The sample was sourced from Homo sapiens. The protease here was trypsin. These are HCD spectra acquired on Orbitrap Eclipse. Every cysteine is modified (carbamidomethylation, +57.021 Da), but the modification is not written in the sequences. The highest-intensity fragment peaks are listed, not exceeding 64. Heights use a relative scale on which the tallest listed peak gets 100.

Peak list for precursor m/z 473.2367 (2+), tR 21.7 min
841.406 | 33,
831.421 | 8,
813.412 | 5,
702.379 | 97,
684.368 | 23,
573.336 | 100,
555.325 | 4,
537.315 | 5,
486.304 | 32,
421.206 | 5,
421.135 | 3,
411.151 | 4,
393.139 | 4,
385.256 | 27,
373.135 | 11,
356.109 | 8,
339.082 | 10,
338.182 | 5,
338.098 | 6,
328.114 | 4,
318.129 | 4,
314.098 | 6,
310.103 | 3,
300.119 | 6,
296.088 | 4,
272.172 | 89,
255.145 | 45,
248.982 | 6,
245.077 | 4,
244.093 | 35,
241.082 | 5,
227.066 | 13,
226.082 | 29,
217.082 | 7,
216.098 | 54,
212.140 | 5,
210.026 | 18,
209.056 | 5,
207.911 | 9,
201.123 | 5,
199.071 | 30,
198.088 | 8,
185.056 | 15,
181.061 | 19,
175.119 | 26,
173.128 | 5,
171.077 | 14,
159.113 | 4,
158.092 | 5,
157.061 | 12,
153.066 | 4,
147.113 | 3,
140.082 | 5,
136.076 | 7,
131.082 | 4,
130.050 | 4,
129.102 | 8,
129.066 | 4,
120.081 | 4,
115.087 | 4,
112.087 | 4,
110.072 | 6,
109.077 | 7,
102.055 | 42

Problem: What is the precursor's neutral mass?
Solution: M = (m/z − 1.00728) × 2 = 944.459 Da.

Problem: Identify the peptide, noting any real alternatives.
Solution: NEESTIPR
ID confidence: 99%

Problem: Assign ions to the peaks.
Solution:
y1 175.119
y2 272.172
y3 385.256
y4 486.304
y5 573.336
y6 702.379
y7 831.421
b2 244.093
b3 373.135
y1-NH3 158.092
y2-NH3 255.145
y5-H2O 555.325
y6-H2O 684.368
y7-H2O 813.412
b2-H2O 226.082
b2-NH3 227.066
b3-NH3 356.109
a2 216.098
internal ES-H2O 199.071
internal ES 217.082
internal EST-H2O 300.119
internal EST 318.129
immonium E 102.055
immonium R-NH3 112.087

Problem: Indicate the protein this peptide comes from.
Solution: Polymeric immunoglobulin receptor (PIGR, P01833), residues 347 to 354.